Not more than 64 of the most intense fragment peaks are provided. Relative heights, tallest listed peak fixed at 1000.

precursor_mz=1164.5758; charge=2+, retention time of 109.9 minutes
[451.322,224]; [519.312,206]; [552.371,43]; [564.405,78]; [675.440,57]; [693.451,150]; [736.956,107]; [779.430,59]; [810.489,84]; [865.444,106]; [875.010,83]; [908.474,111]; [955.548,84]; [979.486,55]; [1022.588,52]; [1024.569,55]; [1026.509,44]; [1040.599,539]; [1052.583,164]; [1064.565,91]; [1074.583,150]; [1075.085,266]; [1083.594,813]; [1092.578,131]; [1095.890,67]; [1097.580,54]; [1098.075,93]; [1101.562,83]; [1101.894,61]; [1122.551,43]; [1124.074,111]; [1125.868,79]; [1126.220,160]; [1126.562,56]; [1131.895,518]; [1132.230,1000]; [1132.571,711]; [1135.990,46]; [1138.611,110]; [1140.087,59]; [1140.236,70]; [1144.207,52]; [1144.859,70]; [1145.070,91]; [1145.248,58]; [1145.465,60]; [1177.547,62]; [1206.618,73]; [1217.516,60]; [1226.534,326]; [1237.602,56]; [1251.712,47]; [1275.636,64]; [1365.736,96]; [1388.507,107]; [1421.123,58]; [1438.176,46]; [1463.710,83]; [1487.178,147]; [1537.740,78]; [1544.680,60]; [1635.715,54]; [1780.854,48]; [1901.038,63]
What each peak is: y1 = 451.322, y2 = 564.405, y3 = 693.451, y5 = 955.548, y6 = 1122.551, y9 = 1463.710, y12 = 1780.854, b5 = 865.444, b6 = 979.486, b7 = 1092.578, b8 = 1206.618, b11 = 1635.715, y3-H2O = 675.440, y6-H3PO4 = 1024.569, y7-H3PO4 = 1138.611, y8-H3PO4 = 1251.712, y9-H3PO4 = 1365.736, b9-H3PO4 = 1275.636, b11-H3PO4 = 1537.740
Call: [TMTpro]-ENM[Oxidation]GININS[Phospho]FDELK[TMTpro], 0.99
Modifications: a TMTpro tag on the N-terminus, oxidation on M3, phosphorylation on S9 and a TMTpro tag on K14 | Monoisotopic mass: 2327.1366 Da | Mass error: +0.2 ppm | Cleavages seen: 9 of 13 | Protein: WD repeat-containing protein, putative (PF3D7_1138800, Q8IHX6) | Taxon: Plasmodium falciparum | Observed mass: 2327.137 Da | Residues whose order the peaks leave open: E1-N2, M3-I5, F10-D11

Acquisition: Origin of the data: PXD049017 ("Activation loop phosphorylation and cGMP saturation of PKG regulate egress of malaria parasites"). Taxonomy: Plasmodium falciparum 3D7. Sample details: strain: 3D7; material: schizonts; treatment: compound 2 for 2 h then washout for 15 min; extract: phosphopeptides (SMOAC TiO2 and Fe-NTA), high pH reversed-phase fraction; tmt mix: PKG-GFP control, pkg T695A and pkg T695E lines (rapamycin treated), 3 biological x 2 technical replicates; fraction: 4. Enzyme: trypsin. Spectra were acquired by CID fragmentation; the instrument was Orbitrap Eclipse.